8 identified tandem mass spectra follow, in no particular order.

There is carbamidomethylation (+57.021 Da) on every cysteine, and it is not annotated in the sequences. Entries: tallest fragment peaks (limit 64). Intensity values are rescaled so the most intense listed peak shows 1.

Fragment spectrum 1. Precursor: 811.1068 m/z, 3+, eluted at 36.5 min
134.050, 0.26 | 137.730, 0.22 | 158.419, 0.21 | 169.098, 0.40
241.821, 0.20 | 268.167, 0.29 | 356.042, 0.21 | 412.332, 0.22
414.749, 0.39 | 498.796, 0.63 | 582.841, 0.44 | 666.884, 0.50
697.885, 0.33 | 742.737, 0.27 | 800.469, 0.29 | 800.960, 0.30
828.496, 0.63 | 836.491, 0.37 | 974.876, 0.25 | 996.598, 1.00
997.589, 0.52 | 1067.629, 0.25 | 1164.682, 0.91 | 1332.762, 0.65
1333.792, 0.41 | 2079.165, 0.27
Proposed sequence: FGQDDVVAPVAPAPAPAPVVETKR (prob. 90%)
Theoretical neutral mass: 2430.2907 Da
Mass error: +3.2 ppm
Backbone bonds with an ion: 6 of 23
Observed mass: 2430.299 Da
Order not fixed by the main ion series: F1-A8, P9-A11, P12-A13, P16-A17, P18-R24
Fragment annotation:
134.050, 0.26 [unassigned] | 137.730, 0.22 [unassigned] | 158.419, 0.21 [unassigned] | 169.098, 0.40 [int AP]
241.821, 0.20 [unassigned] | 268.167, 0.29 [int VAP] | 356.042, 0.21 [unassigned] | 412.332, 0.22 [unassigned]
414.749, 0.39 [y7^2] | 498.796, 0.63 [y9^2] | 582.841, 0.44 [y11^2] | 666.884, 0.50 [y13^2]
697.885, 0.33 [unassigned] | 742.737, 0.27 [unassigned] | 800.469, 0.29 [y16^2] | 800.960, 0.30 [unassigned]
828.496, 0.63 [y7] | 836.491, 0.37 [unassigned] | 974.876, 0.25 [unassigned] | 996.598, 1.00 [y9]
997.589, 0.52 [unassigned] | 1067.629, 0.25 [y10] | 1164.682, 0.91 [y11] | 1332.762, 0.65 [y13]
1333.792, 0.41 [unassigned] | 2079.165, 0.27 [unassigned]

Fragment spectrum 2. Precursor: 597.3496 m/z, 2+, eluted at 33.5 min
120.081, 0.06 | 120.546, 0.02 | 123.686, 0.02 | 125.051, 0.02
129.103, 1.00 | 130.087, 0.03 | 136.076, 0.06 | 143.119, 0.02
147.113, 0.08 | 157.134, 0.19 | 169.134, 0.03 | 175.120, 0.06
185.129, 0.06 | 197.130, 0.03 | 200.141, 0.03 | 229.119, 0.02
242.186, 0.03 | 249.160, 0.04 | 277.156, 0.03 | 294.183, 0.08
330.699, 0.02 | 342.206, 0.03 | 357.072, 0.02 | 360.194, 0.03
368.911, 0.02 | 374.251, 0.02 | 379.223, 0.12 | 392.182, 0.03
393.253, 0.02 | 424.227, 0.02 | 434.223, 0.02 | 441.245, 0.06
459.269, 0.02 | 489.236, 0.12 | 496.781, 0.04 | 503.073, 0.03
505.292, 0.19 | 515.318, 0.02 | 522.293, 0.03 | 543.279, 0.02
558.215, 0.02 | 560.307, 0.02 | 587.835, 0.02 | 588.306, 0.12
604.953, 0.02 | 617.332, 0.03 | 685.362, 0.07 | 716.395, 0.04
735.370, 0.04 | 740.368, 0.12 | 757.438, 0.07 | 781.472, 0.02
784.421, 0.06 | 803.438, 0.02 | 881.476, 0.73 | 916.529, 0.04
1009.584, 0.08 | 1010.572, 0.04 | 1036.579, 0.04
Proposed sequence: AIKPVYEVFK (prob. 99%)
Theoretical neutral mass: 1192.6856 Da
Mass error: -0.8 ppm
Backbone bonds with an ion: 8 of 9
Observed mass: 1192.685 Da
Order not fixed by the main ion series: A1-I2
Fragment annotation:
120.081, 0.06 [imm F] | 120.546, 0.02 [unassigned] | 123.686, 0.02 [unassigned] | 125.051, 0.02 [unassigned]
129.103, 1.00 [y1-18] | 130.087, 0.03 [y1-17] | 136.076, 0.06 [imm Y] | 143.119, 0.02 [unassigned]
147.113, 0.08 [y1] | 157.134, 0.19 [a2] | 169.134, 0.03 [int PV-28] | 175.120, 0.06 [unassigned]
185.129, 0.06 [b2] | 197.130, 0.03 [int PV] | 200.141, 0.03 [unassigned] | 229.119, 0.02 [int EV]
242.186, 0.03 [int IK] | 249.160, 0.04 [unassigned] | 277.156, 0.03 [y2-17] | 294.183, 0.08 [y2]
330.699, 0.02 [unassigned] | 342.206, 0.03 [unassigned] | 357.072, 0.02 [unassigned] | 360.194, 0.03 [int PVY]
368.911, 0.02 [unassigned] | 374.251, 0.02 [unassigned] | 379.223, 0.12 [unassigned] | 392.182, 0.03 [int VYE]
393.253, 0.02 [y3] | 424.227, 0.02 [unassigned] | 434.223, 0.02 [unassigned] | 441.245, 0.06 [y7^2]
459.269, 0.02 [unassigned] | 489.236, 0.12 [int PVYE] | 496.781, 0.04 [y8-17^2] | 503.073, 0.03 [unassigned]
505.292, 0.19 [y8^2] | 515.318, 0.02 [unassigned] | 522.293, 0.03 [y4] | 543.279, 0.02 [unassigned]
558.215, 0.02 [unassigned] | 560.307, 0.02 [unassigned] | 587.835, 0.02 [unassigned] | 588.306, 0.12 [int PVYEV]
604.953, 0.02 [unassigned] | 617.332, 0.03 [unassigned] | 685.362, 0.07 [y5] | 716.395, 0.04 [unassigned]
735.370, 0.04 [int PVYEVF] | 740.368, 0.12 [unassigned] | 757.438, 0.07 [unassigned] | 781.472, 0.02 [unassigned]
784.421, 0.06 [y6] | 803.438, 0.02 [unassigned] | 881.476, 0.73 [y7] | 916.529, 0.04 [unassigned]
1009.584, 0.08 [y8] | 1010.572, 0.04 [unassigned] | 1036.579, 0.04 [unassigned]

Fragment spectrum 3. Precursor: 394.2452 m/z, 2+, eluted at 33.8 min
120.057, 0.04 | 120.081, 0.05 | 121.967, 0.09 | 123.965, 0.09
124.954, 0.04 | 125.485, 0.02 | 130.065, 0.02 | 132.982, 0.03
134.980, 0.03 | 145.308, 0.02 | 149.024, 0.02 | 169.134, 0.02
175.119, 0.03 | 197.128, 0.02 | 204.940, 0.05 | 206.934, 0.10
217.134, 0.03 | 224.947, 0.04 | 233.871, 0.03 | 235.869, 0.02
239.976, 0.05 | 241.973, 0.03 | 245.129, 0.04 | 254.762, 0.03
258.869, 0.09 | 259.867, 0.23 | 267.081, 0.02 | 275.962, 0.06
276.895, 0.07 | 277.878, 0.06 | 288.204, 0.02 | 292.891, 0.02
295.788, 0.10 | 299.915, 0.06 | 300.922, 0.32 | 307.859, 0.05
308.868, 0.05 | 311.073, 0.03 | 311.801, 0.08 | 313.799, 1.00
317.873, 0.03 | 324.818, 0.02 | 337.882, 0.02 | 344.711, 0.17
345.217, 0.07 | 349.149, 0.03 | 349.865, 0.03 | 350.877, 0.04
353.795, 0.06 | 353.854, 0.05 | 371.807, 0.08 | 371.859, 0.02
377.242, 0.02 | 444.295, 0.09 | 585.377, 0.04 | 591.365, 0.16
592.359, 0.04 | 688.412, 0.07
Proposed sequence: VPFVGIR (prob. 90%)
Theoretical neutral mass: 786.4752 Da
Mass error: +0.8 ppm
Backbone bonds with an ion: 5 of 6
Observed mass: 786.476 Da
Order not fixed by the main ion series: V4-G5
Fragment annotation:
120.057, 0.04 [unassigned] | 120.081, 0.05 [imm F] | 121.967, 0.09 [unassigned] | 123.965, 0.09 [unassigned]
124.954, 0.04 [unassigned] | 125.485, 0.02 [unassigned] | 130.065, 0.02 [unassigned] | 132.982, 0.03 [unassigned]
134.980, 0.03 [unassigned] | 145.308, 0.02 [unassigned] | 149.024, 0.02 [unassigned] | 169.134, 0.02 [a2]
175.119, 0.03 [y1] | 197.128, 0.02 [b2] | 204.940, 0.05 [unassigned] | 206.934, 0.10 [unassigned]
217.134, 0.03 [unassigned] | 224.947, 0.04 [unassigned] | 233.871, 0.03 [unassigned] | 235.869, 0.02 [unassigned]
239.976, 0.05 [unassigned] | 241.973, 0.03 [unassigned] | 245.129, 0.04 [unassigned] | 254.762, 0.03 [unassigned]
258.869, 0.09 [unassigned] | 259.867, 0.23 [unassigned] | 267.081, 0.02 [unassigned] | 275.962, 0.06 [unassigned]
276.895, 0.07 [unassigned] | 277.878, 0.06 [unassigned] | 288.204, 0.02 [y2] | 292.891, 0.02 [unassigned]
295.788, 0.10 [unassigned] | 299.915, 0.06 [unassigned] | 300.922, 0.32 [unassigned] | 307.859, 0.05 [unassigned]
308.868, 0.05 [unassigned] | 311.073, 0.03 [unassigned] | 311.801, 0.08 [unassigned] | 313.799, 1.00 [unassigned]
317.873, 0.03 [unassigned] | 324.818, 0.02 [unassigned] | 337.882, 0.02 [unassigned] | 344.711, 0.17 [y6^2]
345.217, 0.07 [unassigned] | 349.149, 0.03 [unassigned] | 349.865, 0.03 [unassigned] | 350.877, 0.04 [unassigned]
353.795, 0.06 [unassigned] | 353.854, 0.05 [unassigned] | 371.807, 0.08 [unassigned] | 371.859, 0.02 [unassigned]
377.242, 0.02 [unassigned] | 444.295, 0.09 [y4] | 585.377, 0.04 [unassigned] | 591.365, 0.16 [y5]
592.359, 0.04 [unassigned] | 688.412, 0.07 [y6]

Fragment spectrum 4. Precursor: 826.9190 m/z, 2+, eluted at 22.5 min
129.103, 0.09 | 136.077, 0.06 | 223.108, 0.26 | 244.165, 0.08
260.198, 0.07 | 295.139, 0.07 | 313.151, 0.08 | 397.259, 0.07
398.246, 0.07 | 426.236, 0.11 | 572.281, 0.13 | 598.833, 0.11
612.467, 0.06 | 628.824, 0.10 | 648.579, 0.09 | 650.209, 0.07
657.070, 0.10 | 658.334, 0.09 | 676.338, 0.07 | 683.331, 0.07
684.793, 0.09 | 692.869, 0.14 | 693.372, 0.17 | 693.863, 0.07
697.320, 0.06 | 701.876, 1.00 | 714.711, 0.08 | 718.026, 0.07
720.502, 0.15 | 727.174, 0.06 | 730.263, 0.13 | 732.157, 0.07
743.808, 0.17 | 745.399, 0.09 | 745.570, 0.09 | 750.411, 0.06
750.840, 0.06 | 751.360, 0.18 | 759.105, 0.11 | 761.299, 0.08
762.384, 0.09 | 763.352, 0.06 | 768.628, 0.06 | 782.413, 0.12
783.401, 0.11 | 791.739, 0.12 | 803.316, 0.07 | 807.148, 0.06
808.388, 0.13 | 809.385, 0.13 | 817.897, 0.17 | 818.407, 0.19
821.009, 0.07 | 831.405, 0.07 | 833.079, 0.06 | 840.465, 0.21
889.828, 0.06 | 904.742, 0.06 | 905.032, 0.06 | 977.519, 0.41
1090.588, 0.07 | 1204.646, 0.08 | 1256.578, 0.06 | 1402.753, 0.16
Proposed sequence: SYPTNIHSVQEHLK (prob. 99%)
Theoretical neutral mass: 1651.8318 Da
Mass error: -5.1 ppm
Backbone bonds with an ion: 8 of 13
Observed mass: 1651.823 Da
Order not fixed by the main ion series: P3-T4, S8-E11, L13-K14
Fragment annotation:
129.103, 0.09 [y1-18] | 136.077, 0.06 [imm Y] | 223.108, 0.26 [a2] | 244.165, 0.08 [unassigned]
260.198, 0.07 [y2] | 295.139, 0.07 [int PTN-18] | 313.151, 0.08 [int PTN] | 397.259, 0.07 [y3]
398.246, 0.07 [unassigned] | 426.236, 0.11 [int PTNI] | 572.281, 0.13 [unassigned] | 598.833, 0.11 [unassigned]
612.467, 0.06 [unassigned] | 628.824, 0.10 [unassigned] | 648.579, 0.09 [unassigned] | 650.209, 0.07 [unassigned]
657.070, 0.10 [unassigned] | 658.334, 0.09 [unassigned] | 676.338, 0.07 [b6] | 683.331, 0.07 [unassigned]
684.793, 0.09 [unassigned] | 692.869, 0.14 [y12-18^2] | 693.372, 0.17 [y12-17^2] | 693.863, 0.07 [unassigned]
697.320, 0.06 [b12^2] | 701.876, 1.00 [y12^2] | 714.711, 0.08 [unassigned] | 718.026, 0.07 [unassigned]
720.502, 0.15 [unassigned] | 727.174, 0.06 [unassigned] | 730.263, 0.13 [unassigned] | 732.157, 0.07 [unassigned]
743.808, 0.17 [unassigned] | 745.399, 0.09 [unassigned] | 745.570, 0.09 [unassigned] | 750.411, 0.06 [unassigned]
750.840, 0.06 [unassigned] | 751.360, 0.18 [unassigned] | 759.105, 0.11 [unassigned] | 761.299, 0.08 [unassigned]
762.384, 0.09 [unassigned] | 763.352, 0.06 [unassigned] | 768.628, 0.06 [unassigned] | 782.413, 0.12 [unassigned]
783.401, 0.11 [y13^2] | 791.739, 0.12 [unassigned] | 803.316, 0.07 [unassigned] | 807.148, 0.06 [unassigned]
808.388, 0.13 [unassigned] | 809.385, 0.13 [unassigned] | 817.897, 0.17 [unassigned] | 818.407, 0.19 [precursor-17^2]
821.009, 0.07 [unassigned] | 831.405, 0.07 [unassigned] | 833.079, 0.06 [unassigned] | 840.465, 0.21 [y7]
889.828, 0.06 [unassigned] | 904.742, 0.06 [unassigned] | 905.032, 0.06 [unassigned] | 977.519, 0.41 [y8]
1090.588, 0.07 [y9] | 1204.646, 0.08 [y10] | 1256.578, 0.06 [b11] | 1402.753, 0.16 [y12]

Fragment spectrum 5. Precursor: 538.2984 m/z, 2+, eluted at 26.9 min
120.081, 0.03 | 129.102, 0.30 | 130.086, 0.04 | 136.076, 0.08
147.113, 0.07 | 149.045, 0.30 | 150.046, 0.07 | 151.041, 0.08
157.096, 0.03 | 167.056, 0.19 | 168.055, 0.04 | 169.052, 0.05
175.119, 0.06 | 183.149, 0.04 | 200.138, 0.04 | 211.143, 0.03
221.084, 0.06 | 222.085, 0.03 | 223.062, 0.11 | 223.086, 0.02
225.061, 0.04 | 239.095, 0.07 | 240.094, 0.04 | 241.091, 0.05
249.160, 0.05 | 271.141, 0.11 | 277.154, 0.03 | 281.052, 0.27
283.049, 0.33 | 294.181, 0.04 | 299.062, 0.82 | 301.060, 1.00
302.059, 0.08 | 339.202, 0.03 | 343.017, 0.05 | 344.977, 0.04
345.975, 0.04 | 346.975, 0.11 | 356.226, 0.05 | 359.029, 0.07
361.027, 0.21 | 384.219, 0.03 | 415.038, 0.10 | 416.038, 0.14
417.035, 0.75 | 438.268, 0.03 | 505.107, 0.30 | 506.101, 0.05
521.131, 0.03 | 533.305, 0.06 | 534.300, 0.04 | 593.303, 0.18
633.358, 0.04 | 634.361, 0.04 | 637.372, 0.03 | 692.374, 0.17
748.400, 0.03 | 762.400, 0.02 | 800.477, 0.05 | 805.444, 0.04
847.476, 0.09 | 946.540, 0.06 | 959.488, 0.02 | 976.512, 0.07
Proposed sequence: VGNLVGNGAFK (prob. 99%)
Theoretical neutral mass: 1074.5822 Da
Mass error: +0.0 ppm
Backbone bonds with an ion: 7 of 10
Observed mass: 1074.582 Da
Order not fixed by the main ion series: G6-A9
Fragment annotation:
120.081, 0.03 [imm F] | 129.102, 0.30 [a2] | 130.086, 0.04 [y1-17] | 136.076, 0.08 [unassigned]
147.113, 0.07 [y1] | 149.045, 0.30 [unassigned] | 150.046, 0.07 [unassigned] | 151.041, 0.08 [unassigned]
157.096, 0.03 [b2] | 167.056, 0.19 [unassigned] | 168.055, 0.04 [unassigned] | 169.052, 0.05 [unassigned]
175.119, 0.06 [unassigned] | 183.149, 0.04 [unassigned] | 200.138, 0.04 [unassigned] | 211.143, 0.03 [unassigned]
221.084, 0.06 [unassigned] | 222.085, 0.03 [unassigned] | 223.062, 0.11 [unassigned] | 223.086, 0.02 [unassigned]
225.061, 0.04 [unassigned] | 239.095, 0.07 [unassigned] | 240.094, 0.04 [unassigned] | 241.091, 0.05 [unassigned]
249.160, 0.05 [unassigned] | 271.141, 0.11 [b3] | 277.154, 0.03 [y2-17] | 281.052, 0.27 [unassigned]
283.049, 0.33 [unassigned] | 294.181, 0.04 [y2] | 299.062, 0.82 [unassigned] | 301.060, 1.00 [unassigned]
302.059, 0.08 [unassigned] | 339.202, 0.03 [unassigned] | 343.017, 0.05 [unassigned] | 344.977, 0.04 [unassigned]
345.975, 0.04 [unassigned] | 346.975, 0.11 [unassigned] | 356.226, 0.05 [a4] | 359.029, 0.07 [unassigned]
361.027, 0.21 [unassigned] | 384.219, 0.03 [b4] | 415.038, 0.10 [unassigned] | 416.038, 0.14 [unassigned]
417.035, 0.75 [unassigned] | 438.268, 0.03 [unassigned] | 505.107, 0.30 [unassigned] | 506.101, 0.05 [unassigned]
521.131, 0.03 [unassigned] | 533.305, 0.06 [unassigned] | 534.300, 0.04 [unassigned] | 593.303, 0.18 [y6]
633.358, 0.04 [unassigned] | 634.361, 0.04 [unassigned] | 637.372, 0.03 [unassigned] | 692.374, 0.17 [y7]
748.400, 0.03 [unassigned] | 762.400, 0.02 [unassigned] | 800.477, 0.05 [unassigned] | 805.444, 0.04 [y8]
847.476, 0.09 [unassigned] | 946.540, 0.06 [unassigned] | 959.488, 0.02 [y10-17] | 976.512, 0.07 [y10]

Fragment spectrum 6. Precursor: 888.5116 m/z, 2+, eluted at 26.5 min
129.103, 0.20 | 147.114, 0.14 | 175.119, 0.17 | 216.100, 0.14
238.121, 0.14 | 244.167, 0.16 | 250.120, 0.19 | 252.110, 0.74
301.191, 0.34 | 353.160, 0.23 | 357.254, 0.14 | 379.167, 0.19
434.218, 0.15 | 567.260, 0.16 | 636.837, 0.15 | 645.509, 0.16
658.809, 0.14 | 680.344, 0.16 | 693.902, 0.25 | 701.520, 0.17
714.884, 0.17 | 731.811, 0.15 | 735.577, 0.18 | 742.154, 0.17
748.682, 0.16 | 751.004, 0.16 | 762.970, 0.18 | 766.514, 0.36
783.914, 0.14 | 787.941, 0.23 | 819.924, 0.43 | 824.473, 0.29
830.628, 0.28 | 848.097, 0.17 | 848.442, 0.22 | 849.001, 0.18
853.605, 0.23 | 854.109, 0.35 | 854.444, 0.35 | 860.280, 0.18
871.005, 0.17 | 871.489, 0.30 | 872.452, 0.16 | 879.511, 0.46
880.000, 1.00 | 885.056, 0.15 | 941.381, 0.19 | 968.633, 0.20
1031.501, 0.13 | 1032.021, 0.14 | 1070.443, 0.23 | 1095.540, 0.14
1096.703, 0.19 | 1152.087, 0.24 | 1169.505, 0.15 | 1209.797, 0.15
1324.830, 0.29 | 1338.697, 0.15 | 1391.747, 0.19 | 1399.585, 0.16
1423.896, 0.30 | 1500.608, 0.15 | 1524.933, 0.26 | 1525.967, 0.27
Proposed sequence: NHTVDIQDKVLRPLK (prob. 99%)
Theoretical neutral mass: 1775.0054 Da
Mass error: +1.8 ppm
Backbone bonds with an ion: 9 of 14
Observed mass: 1775.009 Da
Order not fixed by the main ion series: N1-H2, K9-R12, P13-L14
Fragment annotation:
129.103, 0.20 [y1-18] | 147.114, 0.14 [y1] | 175.119, 0.17 [unassigned] | 216.100, 0.14 [unassigned]
238.121, 0.14 [unassigned] | 244.167, 0.16 [unassigned] | 250.120, 0.19 [unassigned] | 252.110, 0.74 [b2]
301.191, 0.34 [unassigned] | 353.160, 0.23 [b3] | 357.254, 0.14 [y3] | 379.167, 0.19 [unassigned]
434.218, 0.15 [b4-18] | 567.260, 0.16 [b5] | 636.837, 0.15 [unassigned] | 645.509, 0.16 [unassigned]
658.809, 0.14 [unassigned] | 680.344, 0.16 [b6] | 693.902, 0.25 [unassigned] | 701.520, 0.17 [unassigned]
714.884, 0.17 [unassigned] | 731.811, 0.15 [unassigned] | 735.577, 0.18 [unassigned] | 742.154, 0.17 [unassigned]
748.682, 0.16 [unassigned] | 751.004, 0.16 [unassigned] | 762.970, 0.18 [y13^2] | 766.514, 0.36 [unassigned]
783.914, 0.14 [unassigned] | 787.941, 0.23 [unassigned] | 819.924, 0.43 [unassigned] | 824.473, 0.29 [unassigned]
830.628, 0.28 [unassigned] | 848.097, 0.17 [unassigned] | 848.442, 0.22 [unassigned] | 849.001, 0.18 [unassigned]
853.605, 0.23 [y7] | 854.109, 0.35 [unassigned] | 854.444, 0.35 [unassigned] | 860.280, 0.18 [unassigned]
871.005, 0.17 [unassigned] | 871.489, 0.30 [unassigned] | 872.452, 0.16 [unassigned] | 879.511, 0.46 [precursor-18^2]
880.000, 1.00 [precursor-17^2] | 885.056, 0.15 [unassigned] | 941.381, 0.19 [unassigned] | 968.633, 0.20 [y8]
1031.501, 0.13 [unassigned] | 1032.021, 0.14 [unassigned] | 1070.443, 0.23 [unassigned] | 1095.540, 0.14 [unassigned]
1096.703, 0.19 [y9] | 1152.087, 0.24 [unassigned] | 1169.505, 0.15 [unassigned] | 1209.797, 0.15 [y10]
1324.830, 0.29 [y11] | 1338.697, 0.15 [unassigned] | 1391.747, 0.19 [unassigned] | 1399.585, 0.16 [unassigned]
1423.896, 0.30 [y12] | 1500.608, 0.15 [unassigned] | 1524.933, 0.26 [y13] | 1525.967, 0.27 [unassigned]

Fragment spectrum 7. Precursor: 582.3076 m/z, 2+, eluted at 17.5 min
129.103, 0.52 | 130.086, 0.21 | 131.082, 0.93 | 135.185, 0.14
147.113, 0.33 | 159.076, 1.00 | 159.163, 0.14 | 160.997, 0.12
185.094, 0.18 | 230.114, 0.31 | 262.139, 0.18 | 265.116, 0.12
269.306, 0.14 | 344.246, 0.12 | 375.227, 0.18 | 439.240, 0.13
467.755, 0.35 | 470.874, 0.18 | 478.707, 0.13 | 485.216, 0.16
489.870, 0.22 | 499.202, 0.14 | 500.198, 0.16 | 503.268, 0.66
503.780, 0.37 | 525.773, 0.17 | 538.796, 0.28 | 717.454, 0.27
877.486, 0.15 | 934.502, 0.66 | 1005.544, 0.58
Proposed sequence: SAAGCTIKLDK (prob. 99%)
Theoretical neutral mass: 1162.6016 Da
Mass error: -0.8 ppm
Backbone bonds with an ion: 8 of 10
Observed mass: 1162.601 Da
Order not fixed by the main ion series: T6-K8
Fragment annotation:
129.103, 0.52 [y1-18] | 130.086, 0.21 [y1-17] | 131.082, 0.93 [a2] | 135.185, 0.14 [unassigned]
147.113, 0.33 [y1] | 159.076, 1.00 [b2] | 159.163, 0.14 [unassigned] | 160.997, 0.12 [unassigned]
185.094, 0.18 [unassigned] | 230.114, 0.31 [b3] | 262.139, 0.18 [y2] | 265.116, 0.12 [unassigned]
269.306, 0.14 [unassigned] | 344.246, 0.12 [unassigned] | 375.227, 0.18 [y3] | 439.240, 0.13 [y7^2]
467.755, 0.35 [y8^2] | 470.874, 0.18 [unassigned] | 478.707, 0.13 [unassigned] | 485.216, 0.16 [unassigned]
489.870, 0.22 [unassigned] | 499.202, 0.14 [unassigned] | 500.198, 0.16 [unassigned] | 503.268, 0.66 [y9^2]
503.780, 0.37 [unassigned] | 525.773, 0.17 [unassigned] | 538.796, 0.28 [y10^2] | 717.454, 0.27 [y6]
877.486, 0.15 [y7] | 934.502, 0.66 [y8] | 1005.544, 0.58 [y9]

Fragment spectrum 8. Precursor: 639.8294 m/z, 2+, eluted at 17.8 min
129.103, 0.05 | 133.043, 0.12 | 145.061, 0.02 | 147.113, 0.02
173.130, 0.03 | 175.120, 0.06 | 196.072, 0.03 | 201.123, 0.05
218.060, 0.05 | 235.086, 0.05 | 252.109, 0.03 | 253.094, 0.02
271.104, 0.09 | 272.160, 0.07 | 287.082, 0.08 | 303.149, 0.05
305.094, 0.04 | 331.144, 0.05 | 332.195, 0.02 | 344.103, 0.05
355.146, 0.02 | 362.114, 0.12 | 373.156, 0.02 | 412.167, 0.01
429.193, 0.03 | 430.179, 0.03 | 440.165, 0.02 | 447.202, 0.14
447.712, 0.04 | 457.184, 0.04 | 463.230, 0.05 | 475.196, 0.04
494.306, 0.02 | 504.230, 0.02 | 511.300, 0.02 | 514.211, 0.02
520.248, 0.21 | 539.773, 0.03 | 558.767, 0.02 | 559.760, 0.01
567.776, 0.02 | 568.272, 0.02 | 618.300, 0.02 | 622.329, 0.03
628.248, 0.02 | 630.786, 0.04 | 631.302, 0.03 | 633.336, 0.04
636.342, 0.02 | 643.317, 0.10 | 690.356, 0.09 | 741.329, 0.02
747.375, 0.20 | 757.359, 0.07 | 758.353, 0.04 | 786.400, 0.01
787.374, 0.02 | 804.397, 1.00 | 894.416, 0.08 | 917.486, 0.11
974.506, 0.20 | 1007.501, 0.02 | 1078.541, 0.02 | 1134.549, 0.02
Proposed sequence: SIAIHNPANGER (prob. 90%)
Theoretical neutral mass: 1277.6476 Da
Mass error: -2.7 ppm
Backbone bonds with an ion: 6 of 11
Observed mass: 1277.644 Da
Order not fixed by the main ion series: S1-I2, P7-E11
Fragment annotation:
129.103, 0.05 [unassigned] | 133.043, 0.12 [unassigned] | 145.061, 0.02 [unassigned] | 147.113, 0.02 [unassigned]
173.130, 0.03 [a2] | 175.120, 0.06 [y1] | 196.072, 0.03 [unassigned] | 201.123, 0.05 [b2]
218.060, 0.05 [unassigned] | 235.086, 0.05 [unassigned] | 252.109, 0.03 [unassigned] | 253.094, 0.02 [unassigned]
271.104, 0.09 [unassigned] | 272.160, 0.07 [b3] | 287.082, 0.08 [unassigned] | 303.149, 0.05 [unassigned]
305.094, 0.04 [unassigned] | 331.144, 0.05 [unassigned] | 332.195, 0.02 [unassigned] | 344.103, 0.05 [unassigned]
355.146, 0.02 [unassigned] | 362.114, 0.12 [unassigned] | 373.156, 0.02 [unassigned] | 412.167, 0.01 [unassigned]
429.193, 0.03 [unassigned] | 430.179, 0.03 [unassigned] | 440.165, 0.02 [unassigned] | 447.202, 0.14 [unassigned]
447.712, 0.04 [y8^2] | 457.184, 0.04 [unassigned] | 463.230, 0.05 [unassigned] | 475.196, 0.04 [unassigned]
494.306, 0.02 [unassigned] | 504.230, 0.02 [unassigned] | 511.300, 0.02 [unassigned] | 514.211, 0.02 [unassigned]
520.248, 0.21 [unassigned] | 539.773, 0.03 [y10^2] | 558.767, 0.02 [unassigned] | 559.760, 0.01 [unassigned]
567.776, 0.02 [unassigned] | 568.272, 0.02 [unassigned] | 618.300, 0.02 [unassigned] | 622.329, 0.03 [unassigned]
628.248, 0.02 [unassigned] | 630.786, 0.04 [unassigned] | 631.302, 0.03 [unassigned] | 633.336, 0.04 [unassigned]
636.342, 0.02 [b6] | 643.317, 0.10 [y6] | 690.356, 0.09 [unassigned] | 741.329, 0.02 [unassigned]
747.375, 0.20 [unassigned] | 757.359, 0.07 [y7] | 758.353, 0.04 [unassigned] | 786.400, 0.01 [unassigned]
787.374, 0.02 [unassigned] | 804.397, 1.00 [unassigned] | 894.416, 0.08 [y8] | 917.486, 0.11 [unassigned]
974.506, 0.20 [unassigned] | 1007.501, 0.02 [y9] | 1078.541, 0.02 [y10] | 1134.549, 0.02 [unassigned]

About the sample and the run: Protease: trypsin. Setup: LTQ Orbitrap Elite, HCD.